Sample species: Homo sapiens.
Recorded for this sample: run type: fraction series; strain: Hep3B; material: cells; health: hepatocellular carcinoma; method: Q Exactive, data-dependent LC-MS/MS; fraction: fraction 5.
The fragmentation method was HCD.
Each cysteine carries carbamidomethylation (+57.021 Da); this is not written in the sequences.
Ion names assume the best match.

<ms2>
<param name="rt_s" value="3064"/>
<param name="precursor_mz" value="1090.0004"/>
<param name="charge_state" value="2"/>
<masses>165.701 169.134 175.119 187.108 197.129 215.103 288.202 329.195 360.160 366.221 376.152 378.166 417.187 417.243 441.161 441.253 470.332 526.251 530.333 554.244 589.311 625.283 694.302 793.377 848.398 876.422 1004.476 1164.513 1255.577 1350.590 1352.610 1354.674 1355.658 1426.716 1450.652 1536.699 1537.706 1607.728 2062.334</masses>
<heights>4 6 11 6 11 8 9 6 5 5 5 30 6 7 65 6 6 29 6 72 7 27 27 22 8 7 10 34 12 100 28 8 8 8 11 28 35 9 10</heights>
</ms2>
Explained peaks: y1 = 175.119 | y2 = 288.202 | y3 = 417.243 | y4 = 530.333 | y7 = 876.422 | y8 = 1004.476 | y9 = 1164.513 | y10 = 1350.590 | y12 = 1536.699 | y13 = 1607.728 | b4-17 = 441.161 | b5-17 = 554.244 | b6-17 = 625.283 | int SV = 187.108 | int VD = 215.103 | y12 13C = 1537.706
Sequence: QVDDLASVWCQCGELELR at M+1 (highly likely)
Molecular formula: C91H144N26O32S2
Protein match: Pre-mRNA-splicing factor SYF1 (XAB2, Q9HCS7)
Precursor neutral mass: 2177.986 Da (M+1 peak)
Order not fixed by the main ion series: Q1-L5, S7-V8, C12-E14